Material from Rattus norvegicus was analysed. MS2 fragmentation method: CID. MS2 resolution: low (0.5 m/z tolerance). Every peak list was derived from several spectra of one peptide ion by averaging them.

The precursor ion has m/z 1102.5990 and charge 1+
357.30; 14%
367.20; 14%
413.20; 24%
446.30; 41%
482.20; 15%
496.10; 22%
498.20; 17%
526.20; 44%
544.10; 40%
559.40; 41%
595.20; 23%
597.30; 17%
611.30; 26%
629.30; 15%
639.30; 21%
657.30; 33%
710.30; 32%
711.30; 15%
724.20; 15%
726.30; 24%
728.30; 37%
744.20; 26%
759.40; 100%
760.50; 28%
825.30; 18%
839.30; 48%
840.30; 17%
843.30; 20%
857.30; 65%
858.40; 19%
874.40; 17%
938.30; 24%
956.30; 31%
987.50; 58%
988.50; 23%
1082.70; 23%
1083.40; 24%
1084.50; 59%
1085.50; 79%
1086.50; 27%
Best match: DLDSIIAEVK (confidence 99%)
Mods: none
Elemental formula: C48H83N11O18
Monoisotopic mass: 1101.5918 Da
Order taken from the database: S4-I5
Peaks accounted for: 446.30 -> y4; 559.40 -> y5; 759.40 -> y7; 874.40 -> y8; 987.50 -> y9; 544.10 -> b5; 657.30 -> b6; 728.30 -> b7; 857.30 -> b8; 956.30 -> b9; 526.20 -> b5-H2O; 639.30 -> b6-H2O; 710.30 -> b7-H2O; 839.30 -> b8-H2O; 938.30 -> b9-H2O; 629.30 -> a6; 1084.50 -> precursor-H2O; 1085.50 -> precursor-NH3; 711.30 -> b7-H2O 13C; 760.50 -> y7 13C; 840.30 -> b8-H2O 13C; 858.40 -> b8 13C; 988.50 -> y9 13C